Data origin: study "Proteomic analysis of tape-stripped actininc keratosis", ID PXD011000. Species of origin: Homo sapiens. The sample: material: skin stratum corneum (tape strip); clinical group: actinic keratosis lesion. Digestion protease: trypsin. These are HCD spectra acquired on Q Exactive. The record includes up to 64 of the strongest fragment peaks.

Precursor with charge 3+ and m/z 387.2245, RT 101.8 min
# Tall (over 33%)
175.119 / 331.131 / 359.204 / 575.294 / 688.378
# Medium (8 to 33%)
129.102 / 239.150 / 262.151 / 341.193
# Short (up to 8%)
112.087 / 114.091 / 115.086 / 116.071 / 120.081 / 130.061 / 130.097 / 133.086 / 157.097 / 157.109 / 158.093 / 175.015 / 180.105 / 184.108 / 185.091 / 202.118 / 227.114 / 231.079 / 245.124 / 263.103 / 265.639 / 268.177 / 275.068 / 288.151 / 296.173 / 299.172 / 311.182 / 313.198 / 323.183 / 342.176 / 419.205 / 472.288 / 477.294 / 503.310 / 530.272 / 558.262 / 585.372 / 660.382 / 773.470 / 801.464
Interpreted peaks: 359.20: y3+ | 575.29: b4+ | 175.12: y1+ | 688.38: b5+ | 129.10: a1+ | 262.15: y2+ | 341.19: y3-H2O+ | 180.11: y3++ | 472.29: y4+ | 342.18: y3-NH3+ | 158.09: y1-NH3+ | 245.12: y2-NH3+ | 288.15: b4++ | 120.08: immonium F | 185.09: internal-PS | 419.21: internal-RFD | 112.09: immonium R-NH3 | 157.10: b1+ | 296.17: b2-NH3+ | 660.38: a5+ | 263.10: internal-FD | 313.20: b2+ | 558.26: b4-NH3+ | 157.11: y1-H2O+ | 773.47: a6+ | 585.37: y5+ | 801.46: b6+
Possible peptides:
  [Carbamidomethyl]-VRFDILPSR | 90%
Modifications: carbamidomethylation on the N-terminus
Molecular formula: C52H86N16O14
Matched intensity: 76%
Backbone bonds with an ion: 7 of 8
Protein: Protein-glutamine gamma-glutamyltransferase E (TGM3, Q08188)
Protein's organism: Homo sapiens
Neutral mass: 1158.652 Da
Stretches of unproven order: F3-D4